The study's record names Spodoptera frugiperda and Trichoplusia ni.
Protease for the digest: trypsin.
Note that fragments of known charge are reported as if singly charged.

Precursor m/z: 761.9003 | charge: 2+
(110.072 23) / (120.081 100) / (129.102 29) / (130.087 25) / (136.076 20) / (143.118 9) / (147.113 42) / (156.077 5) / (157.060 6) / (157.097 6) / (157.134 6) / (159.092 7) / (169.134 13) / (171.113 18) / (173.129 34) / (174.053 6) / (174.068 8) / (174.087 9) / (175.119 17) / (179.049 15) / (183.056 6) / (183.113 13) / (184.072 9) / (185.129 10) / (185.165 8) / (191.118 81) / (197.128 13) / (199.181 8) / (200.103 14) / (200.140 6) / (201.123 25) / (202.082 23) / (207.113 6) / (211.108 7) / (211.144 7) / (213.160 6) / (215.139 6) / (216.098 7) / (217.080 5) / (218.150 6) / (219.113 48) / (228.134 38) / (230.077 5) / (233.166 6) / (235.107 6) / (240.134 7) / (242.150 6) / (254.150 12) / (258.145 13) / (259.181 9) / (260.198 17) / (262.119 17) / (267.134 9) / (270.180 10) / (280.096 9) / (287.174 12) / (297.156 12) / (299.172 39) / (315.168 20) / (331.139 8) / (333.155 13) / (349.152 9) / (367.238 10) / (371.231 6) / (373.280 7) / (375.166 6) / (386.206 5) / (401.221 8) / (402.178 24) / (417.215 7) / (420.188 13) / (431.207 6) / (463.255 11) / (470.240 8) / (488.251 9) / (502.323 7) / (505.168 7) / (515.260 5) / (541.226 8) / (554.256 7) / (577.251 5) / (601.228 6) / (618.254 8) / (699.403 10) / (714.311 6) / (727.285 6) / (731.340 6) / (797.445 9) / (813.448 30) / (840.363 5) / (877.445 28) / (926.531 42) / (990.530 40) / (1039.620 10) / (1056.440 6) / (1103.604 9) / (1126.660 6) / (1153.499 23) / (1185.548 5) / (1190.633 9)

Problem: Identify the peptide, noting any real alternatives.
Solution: AFNSLLNNM(ox)ELIK (firm)

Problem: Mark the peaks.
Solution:
120.081,F immonium
129.102,y1-H2O
130.087,y1-NH3
147.113,y1
191.118,a2
219.113,b2
260.198,y2
297.156,internal NSL-H2O
315.168,internal NSL
331.139,internal FNS-H2O
333.155,b3
349.152,internal FNS
373.280,y3
402.178,b4-H2O
420.188,b4
502.323,y4
505.168,internal NNM(ox)E
515.260,b5-H2O
699.403,y6-CH4SO
813.448,y7-CH4SO
877.445,y7
926.531,y8-CH4SO
990.530,y8
1039.620,y9-CH4SO
1103.604,y9

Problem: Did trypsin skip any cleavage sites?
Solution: No site was missed.

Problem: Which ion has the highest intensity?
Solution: Assignment for m/z 120.081: F immonium, i.e. the immonium ion of phenylalanine.

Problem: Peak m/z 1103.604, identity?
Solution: mz=1103.604; ion=y9; description=the last 9 residues (LLNNMELIK), charge 1+